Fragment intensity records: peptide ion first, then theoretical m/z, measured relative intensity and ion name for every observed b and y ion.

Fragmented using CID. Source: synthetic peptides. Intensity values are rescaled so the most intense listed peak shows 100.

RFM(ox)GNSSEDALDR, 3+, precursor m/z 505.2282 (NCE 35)
175.119	6	y1
290.146	30	y2
295.151	8	y5(2+)
311.642	8	b5(2+)
355.158	19	b6(2+)
359.672	11	y6(2+)
398.674	15	b7(2+)
403.230	87	y3
446.704	8	y8(2+)
451.212	8	b3
463.195	51	b8(2+)
474.267	34	y4
520.709	19	b9(2+)
556.227	51	b10(2+)
589.294	100	y5
612.769	19	b11(2+)
622.277	13	b5
670.283	8	b12(2+)
709.309	17	b6
718.337	45	y6
796.341	11	b7
805.369	9	y7
892.401	4	y8
925.383	4	b8

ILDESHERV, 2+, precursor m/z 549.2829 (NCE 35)
227.175	16	b2
270.648	2	y4(2+)
274.187	10	y2
314.164	6	y5(2+)
342.202	14	b3
378.685	6	y6(2+)
403.230	22	y3
436.199	94	y7(2+)
471.245	6	b4
490.743	50	b8(2+)
492.741	76	y8(2+)
540.289	66	y4
627.321	33	y5
695.336	8	b6
756.363	28	y6
824.378	9	b7
871.390	100	y7
984.474	7	y8

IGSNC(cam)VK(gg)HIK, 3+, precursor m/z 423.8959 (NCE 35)
171.113	2	b2
397.256	1	y3
506.771	2	y7(2+)
550.287	29	y8(2+)
562.287	2	b9(2+)
578.798	100	y9(2+)
639.394	1	y4

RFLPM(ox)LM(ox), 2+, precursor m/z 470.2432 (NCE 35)
166.053	13	y1
279.137	24	y2
304.177	4	b2
331.178	3	b5(2+)
387.720	4	b6(2+)
417.261	100	b3
426.173	2	y3
514.314	2	b4
523.225	96	y4
636.310	3	y5
661.349	29	b5
774.433	32	b6